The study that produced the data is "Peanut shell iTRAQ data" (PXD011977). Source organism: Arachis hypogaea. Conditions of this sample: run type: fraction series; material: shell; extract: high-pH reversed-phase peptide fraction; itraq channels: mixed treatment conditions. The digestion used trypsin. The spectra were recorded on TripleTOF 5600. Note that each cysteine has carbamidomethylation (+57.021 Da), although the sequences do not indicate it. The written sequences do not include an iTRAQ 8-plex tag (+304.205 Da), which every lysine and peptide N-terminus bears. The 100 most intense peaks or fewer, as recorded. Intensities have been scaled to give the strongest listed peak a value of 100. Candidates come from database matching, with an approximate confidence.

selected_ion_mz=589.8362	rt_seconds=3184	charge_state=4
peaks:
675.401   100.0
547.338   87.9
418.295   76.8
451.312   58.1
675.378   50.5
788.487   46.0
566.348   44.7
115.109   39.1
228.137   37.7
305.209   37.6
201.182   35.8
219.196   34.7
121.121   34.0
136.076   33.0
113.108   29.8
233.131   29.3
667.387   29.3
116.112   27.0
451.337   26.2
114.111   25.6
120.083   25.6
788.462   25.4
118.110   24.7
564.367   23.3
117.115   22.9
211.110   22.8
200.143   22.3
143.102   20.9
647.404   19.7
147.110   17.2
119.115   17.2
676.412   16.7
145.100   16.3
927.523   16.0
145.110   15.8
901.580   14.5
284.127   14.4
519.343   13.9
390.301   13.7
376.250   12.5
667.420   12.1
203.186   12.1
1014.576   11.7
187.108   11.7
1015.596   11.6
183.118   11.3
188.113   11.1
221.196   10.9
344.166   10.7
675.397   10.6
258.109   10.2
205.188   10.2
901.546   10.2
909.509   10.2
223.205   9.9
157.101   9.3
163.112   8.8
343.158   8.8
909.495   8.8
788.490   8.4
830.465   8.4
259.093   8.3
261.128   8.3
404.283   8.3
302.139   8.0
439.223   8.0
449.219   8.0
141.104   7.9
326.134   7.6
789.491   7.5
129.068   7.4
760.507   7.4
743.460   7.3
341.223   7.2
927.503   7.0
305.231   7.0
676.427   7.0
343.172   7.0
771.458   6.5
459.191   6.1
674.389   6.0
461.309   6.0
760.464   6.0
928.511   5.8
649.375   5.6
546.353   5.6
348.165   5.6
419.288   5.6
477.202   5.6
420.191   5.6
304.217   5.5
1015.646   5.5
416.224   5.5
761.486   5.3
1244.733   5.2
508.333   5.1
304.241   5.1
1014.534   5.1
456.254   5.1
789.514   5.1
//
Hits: {"LEQLLNLDVSPYTDK": "almost certain"}
Mods: only the fixed ones | Chemical formula: C92[13C]14H174N24[15N]2O33 | Error: +0.4 ppm | Bonds covered: 12 of 14 | Observed mass: 2355.316 Da
Annotated peaks: tag reporter at 113.108; tag reporter at 114.111; tag reporter at 115.109; tag reporter at 116.112; tag reporter at 117.115; tag reporter at 118.110; tag reporter at 119.115; tag reporter at 121.121; Imm-Y at 136.076; whole tag at 305.209; internal-NLD at 343.158; a1 at 390.301; b1 at 418.295; y1 at 451.312; a2 at 519.343; b2 at 547.338; y2 at 566.348; a3 at 647.404; y3-H2O at 649.375; y3 at 667.387; b3 at 675.397; b4-NH3 at 771.458; b4 at 788.487; b4+i at 789.491; y4 at 830.465; b5 at 901.580; y5-H2O at 909.495; y5 at 927.503; y5+i at 928.511; y6 at 1014.534; b6 at 1015.596